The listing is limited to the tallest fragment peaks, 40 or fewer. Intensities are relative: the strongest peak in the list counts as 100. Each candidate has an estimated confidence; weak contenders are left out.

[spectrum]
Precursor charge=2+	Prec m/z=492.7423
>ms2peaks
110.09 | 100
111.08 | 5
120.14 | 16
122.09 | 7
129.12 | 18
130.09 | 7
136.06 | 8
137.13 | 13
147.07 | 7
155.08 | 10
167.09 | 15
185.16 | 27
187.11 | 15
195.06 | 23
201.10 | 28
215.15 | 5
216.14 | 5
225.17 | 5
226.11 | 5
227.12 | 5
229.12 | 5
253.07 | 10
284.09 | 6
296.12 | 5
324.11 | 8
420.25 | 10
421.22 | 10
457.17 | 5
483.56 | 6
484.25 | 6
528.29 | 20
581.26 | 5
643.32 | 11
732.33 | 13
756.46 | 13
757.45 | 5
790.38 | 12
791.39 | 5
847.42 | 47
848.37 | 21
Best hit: HGFDTLER(+10.01)
ID confidence: 0.99
Also possible: none
Formula: C36[13C]6H63N9[15N]4O14 | Mass error: +0.0 ppm | Explained intensity: 40% | Bonds covered: 5 of 7 | From protein: Molybdenum cofactor sulfurase (MOCOS, Q96EN8) | Organism: Homo sapiens | Neutral mass: 983.470 Da
Fragment ions:
185.16 y1 +R(+10.01)
528.29 y4 +TLE
643.32 y5 +D
790.38 y6 +F
847.42 y7 +G
195.06 b2 +HG
457.17 b4 +FD
229.12 b4++
296.12 y2-H2O
324.11 b3-H2O
167.09 a2 or y1-H2O
120.14 F immonium
791.39 y6 13C
848.37 y7 13C

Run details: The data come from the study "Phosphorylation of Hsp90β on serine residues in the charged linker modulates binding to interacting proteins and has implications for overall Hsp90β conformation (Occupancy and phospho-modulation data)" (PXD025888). The sample was prepared from Homo sapiens. Instrument = Orbitrap Fusion. MS2 resolution: low (0.5 m/z tolerance).